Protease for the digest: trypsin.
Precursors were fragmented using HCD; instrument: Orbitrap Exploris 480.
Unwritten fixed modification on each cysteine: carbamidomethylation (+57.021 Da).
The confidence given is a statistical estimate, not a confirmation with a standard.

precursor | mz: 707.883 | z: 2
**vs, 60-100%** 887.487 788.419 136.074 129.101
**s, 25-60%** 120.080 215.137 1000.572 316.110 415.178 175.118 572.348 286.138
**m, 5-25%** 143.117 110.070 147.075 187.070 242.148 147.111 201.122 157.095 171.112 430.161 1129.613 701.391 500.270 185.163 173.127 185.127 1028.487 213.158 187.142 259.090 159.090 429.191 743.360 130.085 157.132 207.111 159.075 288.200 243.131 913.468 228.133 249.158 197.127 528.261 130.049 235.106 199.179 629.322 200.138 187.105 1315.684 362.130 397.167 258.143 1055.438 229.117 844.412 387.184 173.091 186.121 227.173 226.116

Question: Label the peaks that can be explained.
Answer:
y(1): 175.118
y(6): 572.348
y(7): 701.391
y(8): 788.419
y(9): 887.487
y(10): 1000.572
y(11): 1129.613
y(13): 1315.684
b(2): 157.095
b(3): 286.138
b(4): 415.178
b(5): 528.261
b(11): 1028.487
b(4)-H2O: 397.167
a(2): 129.101
a(3): 258.143
a(4): 387.184
a(5): 500.270
int GL-CO: 143.117
int GE-CO: 159.075
int GL: 171.112
int IV-CO: 185.163
int GE: 187.070
int VS: 187.105
int IV: 213.158
int EI-CO: 215.137
int AGL: 242.148
int EI: 243.131
int EE: 259.090
int GEE: 316.110

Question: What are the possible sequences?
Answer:
1) VGEEIVSEGAGLVR, secure

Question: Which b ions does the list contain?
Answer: b2, b3, b4, b5 and b11.

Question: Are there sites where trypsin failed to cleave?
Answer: No missed cleavages.

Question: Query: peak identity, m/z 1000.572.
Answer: Identity of m/z 1000.572: y(10) - the last 10 residues (IVSEGAGLVR), charge 1+.

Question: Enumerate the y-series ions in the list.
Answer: y1, y6, y7, y8, y9, y10, y11 and y13.